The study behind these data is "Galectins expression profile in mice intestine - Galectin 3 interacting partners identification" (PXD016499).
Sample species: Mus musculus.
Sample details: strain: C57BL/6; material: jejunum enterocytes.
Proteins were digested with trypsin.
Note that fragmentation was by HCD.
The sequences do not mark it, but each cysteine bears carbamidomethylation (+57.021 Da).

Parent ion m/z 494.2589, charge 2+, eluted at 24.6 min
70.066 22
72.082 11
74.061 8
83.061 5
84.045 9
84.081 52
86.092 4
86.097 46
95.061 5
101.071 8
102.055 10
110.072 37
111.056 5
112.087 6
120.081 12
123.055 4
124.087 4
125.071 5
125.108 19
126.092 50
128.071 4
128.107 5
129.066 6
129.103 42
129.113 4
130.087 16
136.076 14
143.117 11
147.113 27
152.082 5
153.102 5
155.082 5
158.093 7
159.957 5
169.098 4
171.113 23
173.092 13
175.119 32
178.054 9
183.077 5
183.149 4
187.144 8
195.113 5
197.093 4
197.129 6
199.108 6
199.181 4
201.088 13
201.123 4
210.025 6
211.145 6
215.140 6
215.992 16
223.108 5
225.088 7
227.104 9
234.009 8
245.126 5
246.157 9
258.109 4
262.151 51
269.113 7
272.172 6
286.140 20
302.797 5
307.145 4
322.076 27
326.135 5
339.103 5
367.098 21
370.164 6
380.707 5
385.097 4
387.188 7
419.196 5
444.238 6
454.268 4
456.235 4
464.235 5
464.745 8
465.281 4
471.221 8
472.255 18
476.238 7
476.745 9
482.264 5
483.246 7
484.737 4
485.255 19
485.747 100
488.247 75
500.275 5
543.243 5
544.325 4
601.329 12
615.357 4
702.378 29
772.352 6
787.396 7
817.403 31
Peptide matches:
1. LGESLEPSR (80%)
2. LGESLPESR (10%)
These differ by one swap of neighbours.
Peaks accounted for (top candidate):
  70.07 imm(P)
  84.05 imm(E-H2O)
  86.10 imm(L/I)
  102.06 imm(E)
  112.09 imm(R-NH3)
  129.11 imm(R)
  143.12 a2
  153.10 b2-H2O
  158.09 y1-NH3
  171.11 b2
  175.12 y1
  245.13 y2-NH3
  262.15 y2
  387.19 b4
  471.22 y4-NH3
  482.26 b5-H2O
  485.26 p-H2O^2
  485.75 p-NH3^2
  488.25 y4
  500.28 b5
  601.33 y5
  817.40 y7